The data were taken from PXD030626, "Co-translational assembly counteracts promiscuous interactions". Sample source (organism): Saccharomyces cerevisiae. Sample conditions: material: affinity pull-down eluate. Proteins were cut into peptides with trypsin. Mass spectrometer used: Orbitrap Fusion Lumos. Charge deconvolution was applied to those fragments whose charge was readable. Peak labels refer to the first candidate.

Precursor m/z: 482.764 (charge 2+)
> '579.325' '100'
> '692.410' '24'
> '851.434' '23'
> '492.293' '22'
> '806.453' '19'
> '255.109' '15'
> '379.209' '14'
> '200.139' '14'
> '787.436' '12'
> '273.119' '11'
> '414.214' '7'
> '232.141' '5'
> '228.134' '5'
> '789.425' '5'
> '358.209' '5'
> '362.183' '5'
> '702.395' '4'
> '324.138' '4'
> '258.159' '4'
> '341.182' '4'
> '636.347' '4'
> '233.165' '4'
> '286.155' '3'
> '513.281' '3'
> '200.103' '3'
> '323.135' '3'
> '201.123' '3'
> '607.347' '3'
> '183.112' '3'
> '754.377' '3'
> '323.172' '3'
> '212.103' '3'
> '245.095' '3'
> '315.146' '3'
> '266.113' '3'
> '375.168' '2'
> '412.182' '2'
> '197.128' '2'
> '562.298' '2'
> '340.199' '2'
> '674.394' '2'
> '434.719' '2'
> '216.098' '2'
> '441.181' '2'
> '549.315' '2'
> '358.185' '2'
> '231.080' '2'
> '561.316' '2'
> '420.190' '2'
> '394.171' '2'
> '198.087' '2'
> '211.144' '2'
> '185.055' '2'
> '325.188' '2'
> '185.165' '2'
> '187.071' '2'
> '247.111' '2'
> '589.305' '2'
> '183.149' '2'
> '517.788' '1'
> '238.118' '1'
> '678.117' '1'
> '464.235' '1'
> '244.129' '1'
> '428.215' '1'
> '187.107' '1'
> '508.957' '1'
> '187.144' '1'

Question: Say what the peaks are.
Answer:
m/z 183.112: int IS-H2O
m/z 198.087: int TN-H2O
m/z 200.139: int NI-CO
m/z 201.123: int IS
m/z 216.098: int TN
m/z 228.134: int NI
m/z 232.141: y2
m/z 255.109: b3-H2O
m/z 273.119: b3
m/z 362.183: y3-NH3
m/z 379.209: y3
m/z 492.293: y4
m/z 561.316: y5-H2O
m/z 562.298: y5-NH3
m/z 579.325: y5
m/z 674.394: y6-H2O
m/z 692.410: y6
m/z 789.425: y7-NH3
m/z 806.453: y7

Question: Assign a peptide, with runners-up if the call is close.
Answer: GTNISLFGR
Estimated confidence: confident, 99%
Alternatives: none

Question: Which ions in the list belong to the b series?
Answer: b3.

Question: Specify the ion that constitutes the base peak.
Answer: m/z 579.325 represents y5, namely the last 5 residues (SLFGR), charge 1+.